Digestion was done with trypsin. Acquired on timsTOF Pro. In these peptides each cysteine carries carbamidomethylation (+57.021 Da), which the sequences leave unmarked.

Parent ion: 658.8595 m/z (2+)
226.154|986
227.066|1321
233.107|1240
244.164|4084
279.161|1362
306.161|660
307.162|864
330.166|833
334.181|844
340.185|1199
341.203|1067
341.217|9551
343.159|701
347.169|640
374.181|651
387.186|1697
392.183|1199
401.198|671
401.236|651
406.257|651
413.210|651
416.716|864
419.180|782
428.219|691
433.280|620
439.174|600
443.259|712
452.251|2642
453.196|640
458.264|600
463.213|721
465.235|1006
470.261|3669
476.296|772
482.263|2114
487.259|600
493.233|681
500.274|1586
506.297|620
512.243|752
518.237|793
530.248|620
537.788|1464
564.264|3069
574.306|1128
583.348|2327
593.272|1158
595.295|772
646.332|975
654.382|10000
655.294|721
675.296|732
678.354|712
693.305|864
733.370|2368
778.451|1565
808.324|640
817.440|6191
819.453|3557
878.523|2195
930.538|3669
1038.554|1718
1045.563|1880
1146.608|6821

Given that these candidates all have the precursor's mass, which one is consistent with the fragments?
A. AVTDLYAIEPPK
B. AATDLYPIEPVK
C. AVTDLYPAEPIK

A, peptide AVTDLYAIEPPK.

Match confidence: almost certain, 99%
Peak annotations:
  244.164 y2
  341.217 y3
  470.261 y4
  583.348 y5
  654.382 y6
  817.440 y7
  930.538 y8
  1045.563 y9
  1146.608 y10
  387.186 b4
  500.274 b5
  226.154 y2-18
  452.251 y4-18
  482.263 b5-18
  330.166 internal TDL
  340.185 internal IEP
  392.183 internal DLY
  493.233 internal TDLY